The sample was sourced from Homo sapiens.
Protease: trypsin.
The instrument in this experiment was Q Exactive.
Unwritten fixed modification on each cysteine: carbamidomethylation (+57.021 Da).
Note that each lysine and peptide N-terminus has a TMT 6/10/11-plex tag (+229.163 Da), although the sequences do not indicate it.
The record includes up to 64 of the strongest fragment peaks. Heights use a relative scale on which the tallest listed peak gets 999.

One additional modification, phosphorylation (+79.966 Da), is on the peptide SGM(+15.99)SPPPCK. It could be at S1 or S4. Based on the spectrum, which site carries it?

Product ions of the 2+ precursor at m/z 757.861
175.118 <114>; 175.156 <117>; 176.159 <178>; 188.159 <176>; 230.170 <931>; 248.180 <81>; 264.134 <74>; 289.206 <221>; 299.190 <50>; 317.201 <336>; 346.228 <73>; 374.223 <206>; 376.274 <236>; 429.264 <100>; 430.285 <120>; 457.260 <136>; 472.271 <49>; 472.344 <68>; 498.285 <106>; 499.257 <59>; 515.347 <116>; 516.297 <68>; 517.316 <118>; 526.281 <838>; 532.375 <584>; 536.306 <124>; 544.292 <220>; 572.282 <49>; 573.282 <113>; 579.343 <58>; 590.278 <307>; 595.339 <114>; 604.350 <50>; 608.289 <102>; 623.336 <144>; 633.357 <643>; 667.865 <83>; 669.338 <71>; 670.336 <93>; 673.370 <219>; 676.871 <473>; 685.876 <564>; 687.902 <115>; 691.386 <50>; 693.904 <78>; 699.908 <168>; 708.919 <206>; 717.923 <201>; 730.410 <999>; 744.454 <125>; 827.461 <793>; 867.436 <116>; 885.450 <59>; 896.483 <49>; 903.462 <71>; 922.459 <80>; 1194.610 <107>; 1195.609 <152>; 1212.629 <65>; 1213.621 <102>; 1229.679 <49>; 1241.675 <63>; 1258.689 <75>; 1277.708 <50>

What is seen for b1 at 317.201 and b2 at 374.223 fits S4 and does not fit S1. The modification sits at S4, so the peptide is SGM(+15.99)S(+79.97)PPPCK.

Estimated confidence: confident
Annotated peaks:
- tag ion, 230.170
- a1, 289.206
- b1, 317.201
- a2, 346.228
- b2, 374.223
- y1, 376.274
- b3-CH4SO, 457.260
- y2, 536.306
- b4-H3PO4, 590.278
- y3, 633.357
- y4, 730.410
- y5, 827.461
- y6-H3PO4, 896.483